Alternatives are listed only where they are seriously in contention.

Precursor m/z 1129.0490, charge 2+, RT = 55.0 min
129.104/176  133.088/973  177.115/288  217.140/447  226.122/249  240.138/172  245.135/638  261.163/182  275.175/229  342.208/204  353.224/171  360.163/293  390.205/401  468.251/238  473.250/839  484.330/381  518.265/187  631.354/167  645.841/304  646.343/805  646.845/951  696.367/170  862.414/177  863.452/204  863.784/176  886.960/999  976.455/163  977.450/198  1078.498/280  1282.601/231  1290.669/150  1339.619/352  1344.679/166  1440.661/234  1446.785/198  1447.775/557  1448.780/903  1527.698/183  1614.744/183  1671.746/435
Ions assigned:
  129.104 y1-H2O
  217.140 a2
  245.135 b2
  275.175 y3
  342.208 int. LDI
  360.163 int. MLD
  390.205 y4
  473.250 b4
  518.265 y5
  631.354 y6
  862.414 y8
  977.450 y9
  1078.498 y10
  1282.601 y12
  1339.619 y13
  1440.661 y14
  1527.698 y15
  1671.746 y17
Likeliest peptide: IMLDIGSSTGGFTDC[+57.0215]ALQN[+0.9840]GAK
Reliability: near certain
Close rivals: none
PTMs: carbamidomethylation on C15 and deamidation on N19; Monoisotopic mass: 2256.0402 Da; Precursor mass error: +19.1 ppm; Share of listed intensity explained: 40%; Protein match: Putative 2'-O-ribose RNA methyltransferase (yqxC, A0A1D2JWQ7); Protein's organism: Brochothrix thermosphacta; Neutral mass: 2256.083 Da

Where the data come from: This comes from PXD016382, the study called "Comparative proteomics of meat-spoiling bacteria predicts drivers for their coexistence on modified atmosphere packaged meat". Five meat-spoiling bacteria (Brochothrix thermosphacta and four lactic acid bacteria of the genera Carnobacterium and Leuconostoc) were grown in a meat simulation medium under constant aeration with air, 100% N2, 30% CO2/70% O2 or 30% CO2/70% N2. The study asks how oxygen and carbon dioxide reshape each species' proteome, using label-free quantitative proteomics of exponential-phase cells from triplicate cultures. The sample: material: bacterial cells; medium: meat simulation medium; time: exponential growth phase. Proteolysis: trypsin. MS2 spectra: HCD, acquired on Q Exactive HF-X.